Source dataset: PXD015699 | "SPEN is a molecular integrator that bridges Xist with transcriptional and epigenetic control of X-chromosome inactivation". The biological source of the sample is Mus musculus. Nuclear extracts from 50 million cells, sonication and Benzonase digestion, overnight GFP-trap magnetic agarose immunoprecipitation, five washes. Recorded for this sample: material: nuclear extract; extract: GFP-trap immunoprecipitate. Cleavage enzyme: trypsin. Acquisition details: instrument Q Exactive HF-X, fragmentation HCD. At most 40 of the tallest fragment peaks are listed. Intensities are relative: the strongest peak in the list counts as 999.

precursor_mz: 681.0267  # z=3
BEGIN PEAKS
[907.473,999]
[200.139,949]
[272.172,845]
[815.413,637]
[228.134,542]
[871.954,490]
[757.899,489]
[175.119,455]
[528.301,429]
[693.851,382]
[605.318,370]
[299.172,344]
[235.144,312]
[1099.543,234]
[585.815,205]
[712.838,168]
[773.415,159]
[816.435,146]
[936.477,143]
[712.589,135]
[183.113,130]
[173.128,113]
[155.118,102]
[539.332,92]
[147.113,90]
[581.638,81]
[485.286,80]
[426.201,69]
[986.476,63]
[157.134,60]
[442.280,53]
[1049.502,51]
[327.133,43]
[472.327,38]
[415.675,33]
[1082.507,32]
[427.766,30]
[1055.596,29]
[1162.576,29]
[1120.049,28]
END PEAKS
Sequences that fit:
1. NIALDKTDDSNPREAILR, 0.99
Modified residues: none
Theoretical neutral mass: 2040.0600 Da
Share of listed intensity explained: 67%
Bonds covered: 10 of 17
Protein match: WD repeat-containing protein 70 (Wdr70, Q3TWF6)
Position in protein: 594-611
Protein's organism: Mus musculus
Residues the ladder does not order: N1-I2, T7-D8, S10-N11, P12-E14, A15-L17
Assignments:
907.473: y16++
200.139: a2
815.413: y14++
228.134: b2
871.954: y15++
757.899: y13++
175.119: y1
528.301: y9++
693.851: y12++
605.318: y16+++
299.172: b3
585.815: y10++
581.638: y15+++
986.476: b9
472.327: y4
427.766: y7++
1055.596: y9